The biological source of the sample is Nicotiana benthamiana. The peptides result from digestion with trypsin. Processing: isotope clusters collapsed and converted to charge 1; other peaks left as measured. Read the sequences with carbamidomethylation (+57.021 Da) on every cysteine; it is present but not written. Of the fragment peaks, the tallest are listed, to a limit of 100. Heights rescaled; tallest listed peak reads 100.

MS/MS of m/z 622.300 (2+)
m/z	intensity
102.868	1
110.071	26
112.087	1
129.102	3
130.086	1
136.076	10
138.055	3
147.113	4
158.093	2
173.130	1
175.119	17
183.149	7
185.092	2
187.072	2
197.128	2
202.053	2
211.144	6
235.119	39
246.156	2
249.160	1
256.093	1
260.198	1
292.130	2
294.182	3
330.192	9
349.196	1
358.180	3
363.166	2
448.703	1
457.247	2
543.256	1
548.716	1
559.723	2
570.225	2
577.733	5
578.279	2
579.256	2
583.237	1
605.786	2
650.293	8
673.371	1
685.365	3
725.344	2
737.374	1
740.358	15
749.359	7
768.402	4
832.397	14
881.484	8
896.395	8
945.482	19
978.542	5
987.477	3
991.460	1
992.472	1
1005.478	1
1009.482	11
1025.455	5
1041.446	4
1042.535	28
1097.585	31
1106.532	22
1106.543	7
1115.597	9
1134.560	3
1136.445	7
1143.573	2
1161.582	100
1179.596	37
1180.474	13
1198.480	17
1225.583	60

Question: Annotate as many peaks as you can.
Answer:
110.071	immonium H
112.087	immonium R-NH3
158.093	y1-NH3
175.119	y1
235.119	b2
330.192	b3-H2O
358.180	int(PLM[+15.9949])
448.703	y8++
457.247	int(PLM[+15.9949]V)
579.256	y5
650.293	y6
685.365	y7-CH4SO
749.359	y7
832.397	y8-CH4SO
896.395	y8
945.482	y9-CH4SO
991.460	y9-H2O
1005.478	b10-CH4SO
1009.482	y9
1042.535	y10-CH4SO
1106.532	y10

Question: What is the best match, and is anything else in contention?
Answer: HPLM[+15.9949]VAAM[+15.9949]ADR
Assignment confidence: secure, 99%

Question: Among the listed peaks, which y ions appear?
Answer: y1, y5, y6, y7, y8, y9 and y10.